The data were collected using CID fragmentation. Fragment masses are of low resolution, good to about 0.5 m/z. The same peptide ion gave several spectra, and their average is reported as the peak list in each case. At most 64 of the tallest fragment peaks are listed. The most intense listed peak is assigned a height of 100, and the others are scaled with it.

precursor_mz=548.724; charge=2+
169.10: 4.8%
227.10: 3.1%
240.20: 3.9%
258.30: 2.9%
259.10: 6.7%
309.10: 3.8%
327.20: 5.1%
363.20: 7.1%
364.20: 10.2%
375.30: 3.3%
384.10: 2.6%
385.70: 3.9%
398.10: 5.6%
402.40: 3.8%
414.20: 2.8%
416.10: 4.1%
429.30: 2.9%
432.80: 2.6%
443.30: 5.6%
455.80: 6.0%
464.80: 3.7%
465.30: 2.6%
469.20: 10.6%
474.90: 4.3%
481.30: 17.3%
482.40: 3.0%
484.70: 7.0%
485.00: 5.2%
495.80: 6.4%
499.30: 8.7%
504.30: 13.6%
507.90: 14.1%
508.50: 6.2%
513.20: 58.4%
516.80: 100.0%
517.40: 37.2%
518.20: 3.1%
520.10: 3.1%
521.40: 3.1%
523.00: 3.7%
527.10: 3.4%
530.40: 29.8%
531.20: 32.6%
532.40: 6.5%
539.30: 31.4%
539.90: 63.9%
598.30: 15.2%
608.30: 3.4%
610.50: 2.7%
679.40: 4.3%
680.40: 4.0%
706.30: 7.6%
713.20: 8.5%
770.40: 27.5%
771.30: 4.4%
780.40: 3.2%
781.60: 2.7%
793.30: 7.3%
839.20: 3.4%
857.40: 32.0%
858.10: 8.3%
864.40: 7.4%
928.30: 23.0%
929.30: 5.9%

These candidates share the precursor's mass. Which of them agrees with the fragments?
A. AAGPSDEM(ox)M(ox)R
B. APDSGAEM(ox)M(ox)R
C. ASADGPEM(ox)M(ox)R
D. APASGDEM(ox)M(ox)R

D, sequence APASGDEM(ox)M(ox)R. Looking at matched b and y ions, we get 6 for A, 8 for B, 5 for C and 15 for D.

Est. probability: 99%
Interpreted peaks:
mz,ion
469.20,y3
598.30,y4
713.20,y5
770.40,y6
385.70,y6++
857.40,y7
928.30,y8
513.20,y9++
169.10,b2
240.20,b3
327.20,b4
499.30,b6
504.30,y9-H2O++
481.30,b6-H2O
539.90,precursor-H2O++
482.40,b6-H2O isotope
771.30,y6 isotope
929.30,y8 isotope